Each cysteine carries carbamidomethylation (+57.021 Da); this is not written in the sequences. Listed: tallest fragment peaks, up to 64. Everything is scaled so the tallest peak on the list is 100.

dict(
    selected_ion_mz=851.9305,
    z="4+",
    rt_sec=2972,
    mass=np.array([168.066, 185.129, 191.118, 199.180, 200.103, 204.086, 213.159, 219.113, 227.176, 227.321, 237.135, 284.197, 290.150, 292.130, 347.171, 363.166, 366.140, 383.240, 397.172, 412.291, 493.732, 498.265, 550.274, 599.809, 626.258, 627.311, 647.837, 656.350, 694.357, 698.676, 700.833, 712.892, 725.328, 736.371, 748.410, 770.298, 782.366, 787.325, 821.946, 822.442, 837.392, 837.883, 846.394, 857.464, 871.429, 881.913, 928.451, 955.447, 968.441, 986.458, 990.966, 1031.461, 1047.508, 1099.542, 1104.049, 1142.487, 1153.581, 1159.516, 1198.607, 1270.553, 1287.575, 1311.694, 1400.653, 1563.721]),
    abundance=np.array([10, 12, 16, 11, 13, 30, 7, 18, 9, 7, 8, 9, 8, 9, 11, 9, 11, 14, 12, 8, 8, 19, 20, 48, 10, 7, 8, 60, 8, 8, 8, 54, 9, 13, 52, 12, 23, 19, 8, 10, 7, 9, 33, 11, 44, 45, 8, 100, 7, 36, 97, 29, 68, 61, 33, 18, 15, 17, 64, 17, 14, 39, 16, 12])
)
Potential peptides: {"D[-18.0106]LGEENFKALVLIAFAQYLQQCPFEDHVK": "55%", "DLGE[-18.0106]ENFKALVLIAFAQYLQQCPFEDHVK": "20%", "DLGEE[-18.0106]NFKALVLIAFAQYLQQCPFEDHVK": "10%"}
Neutral mass: 3403.693 Da
What each peak is for the leading candidate: 955.447 = y15 2+, 990.966 = y16 2+, 1047.508 = y17 2+, 1198.607 = b11, 1099.542 = b10, 656.350 = b12 2+, 712.892 = b13 2+, 748.410 = b14 2+, 599.809 = b11 2+, 881.913 = y14 2+, 871.429 = y7, 1311.694 = b12, 986.458 = b9, 846.394 = y13 2+, 1104.049 = y18 2+, 1031.461 = y8, 782.366 = y12 2+, 550.274 = b10 2+, 787.325 = b7, 498.265 = y4, 1142.487 = y9-NH3, 219.113 = AF internal, 1270.553 = y10-NH3, 1159.516 = y9, 191.118 = AF-CO internal, 1400.653 = y11, 1153.581 = y19 2+, 1287.575 = y10, 383.240 = y3, 736.371 = y18 3+, 200.103 = AQ internal, 397.172 = b4, 185.129 = AL internal, 770.298 = b7-NH3, 1563.721 = y12, 199.180 = LI-CO internal, 857.464 = b16 2+, 347.171 = FAQ internal, 822.442 = b15 2+ 13C, 626.258 = PFEDH internal, 837.883 = y13-NH3 2+, 363.166 = AQY internal, 292.130 = QY internal, 725.328 = PFEDHV internal, 227.176 = LI internal, 284.197 = ALV internal, 821.946 = b15 2+, 698.676 = y17 3+, 700.833 = y11 2+, 412.291 = KALV internal, 647.837 = b12-NH3 2+, 237.135 = HV internal, 290.150 = AFA internal, 493.732 = b9 2+, 837.392 = y13-H2O 2+, 627.311 = y5, 968.441 = b9-H2O, 213.159 = LV internal

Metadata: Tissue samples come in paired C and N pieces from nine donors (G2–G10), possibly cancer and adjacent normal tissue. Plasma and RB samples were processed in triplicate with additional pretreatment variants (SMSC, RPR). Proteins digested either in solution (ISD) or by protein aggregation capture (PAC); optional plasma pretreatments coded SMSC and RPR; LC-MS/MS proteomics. The peptides come from proteins digested with trypsin. MS/MS fragmentation: HCD.